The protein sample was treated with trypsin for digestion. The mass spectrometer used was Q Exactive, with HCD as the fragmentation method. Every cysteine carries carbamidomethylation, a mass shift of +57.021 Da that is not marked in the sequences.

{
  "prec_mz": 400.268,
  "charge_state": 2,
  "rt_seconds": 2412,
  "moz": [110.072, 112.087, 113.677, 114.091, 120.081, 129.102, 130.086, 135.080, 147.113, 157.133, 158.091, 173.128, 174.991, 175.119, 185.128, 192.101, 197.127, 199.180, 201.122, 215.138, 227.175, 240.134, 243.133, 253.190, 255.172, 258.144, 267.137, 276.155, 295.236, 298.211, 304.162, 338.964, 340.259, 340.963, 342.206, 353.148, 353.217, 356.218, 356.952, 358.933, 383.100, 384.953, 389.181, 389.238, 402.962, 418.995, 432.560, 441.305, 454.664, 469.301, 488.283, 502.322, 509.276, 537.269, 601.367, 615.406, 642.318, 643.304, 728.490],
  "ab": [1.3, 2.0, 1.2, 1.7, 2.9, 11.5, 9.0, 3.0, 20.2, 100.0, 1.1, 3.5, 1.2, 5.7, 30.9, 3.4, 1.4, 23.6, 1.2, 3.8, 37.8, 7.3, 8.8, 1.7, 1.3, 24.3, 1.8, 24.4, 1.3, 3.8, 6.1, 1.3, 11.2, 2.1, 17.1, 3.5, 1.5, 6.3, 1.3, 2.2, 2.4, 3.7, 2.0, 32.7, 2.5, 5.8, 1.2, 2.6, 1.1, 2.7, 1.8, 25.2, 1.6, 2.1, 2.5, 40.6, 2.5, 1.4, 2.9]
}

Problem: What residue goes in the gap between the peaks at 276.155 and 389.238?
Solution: The distance between the peaks is 113.083, which fits the residue mass of leucine or isoleucine (L/I), 113.084.

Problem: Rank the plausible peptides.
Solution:
* ALLLLEK [98%]

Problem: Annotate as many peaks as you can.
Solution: 147.113 y1, 276.155 y2, 389.238 y3, 502.322 y4, 615.406 y5, 728.490 y6, 185.128 b2, 298.211 b3, 129.102 y1-H2O, 130.086 y1-NH3, 258.144 y2-H2O, 157.133 a2, 199.180 int LL-CO, 215.138 int LE-CO, 227.175 int LL, 243.133 int LE, 340.259 int LLL, 356.218 int LLE, 469.301 int LLLE

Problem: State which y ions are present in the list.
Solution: y1, y2, y3, y4, y5 and y6.

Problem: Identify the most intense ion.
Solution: m/z 157.133 = a2; the first 2 residues (AL), charge 1+, minus CO.